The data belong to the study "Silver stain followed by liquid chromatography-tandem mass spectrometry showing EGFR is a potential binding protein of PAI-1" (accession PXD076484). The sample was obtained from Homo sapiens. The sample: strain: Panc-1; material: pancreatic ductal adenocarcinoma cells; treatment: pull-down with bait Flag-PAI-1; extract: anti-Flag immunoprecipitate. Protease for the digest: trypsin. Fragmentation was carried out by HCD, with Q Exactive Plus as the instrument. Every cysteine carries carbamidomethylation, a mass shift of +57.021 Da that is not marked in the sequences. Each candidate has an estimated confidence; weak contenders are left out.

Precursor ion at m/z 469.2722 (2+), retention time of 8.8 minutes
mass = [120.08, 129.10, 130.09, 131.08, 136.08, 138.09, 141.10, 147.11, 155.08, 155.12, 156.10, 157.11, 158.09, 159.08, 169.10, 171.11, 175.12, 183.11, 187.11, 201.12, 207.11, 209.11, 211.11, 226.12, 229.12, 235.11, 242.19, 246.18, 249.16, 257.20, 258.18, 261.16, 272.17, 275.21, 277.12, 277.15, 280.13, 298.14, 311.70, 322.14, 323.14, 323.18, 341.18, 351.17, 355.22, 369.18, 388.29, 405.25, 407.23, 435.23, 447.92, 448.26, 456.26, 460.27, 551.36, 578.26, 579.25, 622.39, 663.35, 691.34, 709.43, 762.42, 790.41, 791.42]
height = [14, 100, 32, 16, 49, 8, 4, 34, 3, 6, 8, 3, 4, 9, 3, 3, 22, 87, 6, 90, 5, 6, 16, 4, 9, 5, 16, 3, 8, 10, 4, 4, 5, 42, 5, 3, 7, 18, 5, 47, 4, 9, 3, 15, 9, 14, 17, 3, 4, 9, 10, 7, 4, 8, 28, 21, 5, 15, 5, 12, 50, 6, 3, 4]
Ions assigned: 129.10 y1-H2O; 201.12 a2; 709.43 y6; 136.08 imm. Y; 322.14 int SAY; 275.21 y2; 147.11 y1; 130.09 y1-NH3; 551.36 y4; 298.14 b3-H2O; 388.29 y3; 242.19 int IK; 211.11 b2-H2O; 131.08 int SA-CO; 622.39 y5; 369.18 b4-H2O; 257.20 y2-H2O; 355.22 y6 2+; 159.08 int SA; 435.23 int SAYI; 229.12 b2; 460.27 precursor-H2O 2+; 249.16 int YI-CO; 187.11 int VS; 235.11 int AY; 207.11 int AY-CO; 311.70 y5 2+; 258.18 y2-NH3; 277.15 int YI; 169.10 int VS-H2O; 405.25 int YIK
Possible identities:
1) EVSAYIKK, probability 0.99
Calculated monoisotopic mass: 936.5280 Da | Explained intensity: 69% | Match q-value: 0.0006 | Species: Homo sapiens | Measured neutral mass: 936.530 Da | Order taken from the database: E1-V2